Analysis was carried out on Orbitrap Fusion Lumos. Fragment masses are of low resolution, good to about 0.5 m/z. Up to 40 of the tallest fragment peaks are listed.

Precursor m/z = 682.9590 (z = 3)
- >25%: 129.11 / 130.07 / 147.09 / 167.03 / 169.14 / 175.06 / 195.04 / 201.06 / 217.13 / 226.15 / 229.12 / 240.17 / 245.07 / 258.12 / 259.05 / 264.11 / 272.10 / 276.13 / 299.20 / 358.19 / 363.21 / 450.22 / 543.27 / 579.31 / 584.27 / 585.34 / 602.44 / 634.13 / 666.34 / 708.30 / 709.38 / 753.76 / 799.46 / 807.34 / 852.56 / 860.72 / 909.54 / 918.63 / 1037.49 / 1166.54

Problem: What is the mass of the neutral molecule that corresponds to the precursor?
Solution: Take the m/z, subtract 1.00728, multiply what remains by 3, and you get 2045.855 Da.

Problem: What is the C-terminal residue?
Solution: The residue is lysine (K).

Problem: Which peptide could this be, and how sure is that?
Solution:
* IDEIS[Phospho]DKETEVEESSEK, probable

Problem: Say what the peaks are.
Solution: y1-H2O at 129.11 | y6 at 708.30 | b2 at 229.12 | y5 at 579.31 | a2 at 201.06 | y1 at 147.09 | y4 at 450.22 | y7 at 807.34 | y3 at 363.21 | y2 at 276.13 | y9 at 1037.49 | y10 at 1166.54 | b3 at 358.19 | b13 2+ at 799.46 | y6 isotope at 709.38

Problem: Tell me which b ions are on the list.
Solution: b2, b3 and b13.

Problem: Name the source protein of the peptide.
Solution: Formin-binding protein 4 (Fnbp4, Q6ZQ03), residues 503 to 519.

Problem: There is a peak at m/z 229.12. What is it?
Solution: At m/z 229.12: b2, corresponding to the first 2 residues (ID), charge 1+.

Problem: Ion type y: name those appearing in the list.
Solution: y1, y2, y3, y4, y5, y6, y7, y9 and y10.